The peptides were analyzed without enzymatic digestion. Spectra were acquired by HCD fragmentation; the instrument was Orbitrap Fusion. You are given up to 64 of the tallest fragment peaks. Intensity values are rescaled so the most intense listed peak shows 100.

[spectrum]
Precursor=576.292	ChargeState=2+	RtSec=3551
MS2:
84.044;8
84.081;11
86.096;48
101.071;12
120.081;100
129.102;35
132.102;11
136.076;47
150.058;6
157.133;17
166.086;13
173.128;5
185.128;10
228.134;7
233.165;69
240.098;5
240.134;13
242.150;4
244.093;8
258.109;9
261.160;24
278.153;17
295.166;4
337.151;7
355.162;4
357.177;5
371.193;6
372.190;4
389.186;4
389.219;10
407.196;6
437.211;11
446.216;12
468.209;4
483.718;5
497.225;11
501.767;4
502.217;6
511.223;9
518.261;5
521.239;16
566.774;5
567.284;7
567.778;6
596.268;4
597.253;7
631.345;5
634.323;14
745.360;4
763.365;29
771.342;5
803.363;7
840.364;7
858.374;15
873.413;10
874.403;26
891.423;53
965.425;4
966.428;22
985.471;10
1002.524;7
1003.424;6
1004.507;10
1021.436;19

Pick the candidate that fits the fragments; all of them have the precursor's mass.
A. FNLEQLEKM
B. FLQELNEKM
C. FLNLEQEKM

Answer: B, FLQELNEKM.

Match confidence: almost certain, 99%
Peak labels: Imm-E-H2O = 84.044, Imm-K-NH3 = 84.081, Imm-L/I = 86.096, Imm-Q = 101.071, Imm-F = 120.081, y1 = 150.058, internal LN = 228.134, a2 = 233.165, internal QE-H2O = 240.098, internal LQ = 242.150, internal NE = 244.093, internal QE = 258.109, b2 = 261.160, y2 = 278.153, internal ELN = 357.177, internal LQE = 371.193, b3-NH3 = 372.190, y3-H2O = 389.186, b3 = 389.219, y3 = 407.196, y7-H2O 2+ = 437.211, y7 2+ = 446.216, b8 2+ = 501.767, b4 = 518.261, y4 = 521.239, precursor-H2O 2+ = 567.284, precursor-NH3 2+ = 567.778, b5 = 631.345, y5 = 634.323, y6-H2O = 745.360, y6 = 763.365, y7-H2O = 873.413, y7-NH3 = 874.403, y7 = 891.423, b8 = 1002.524, y8 = 1004.507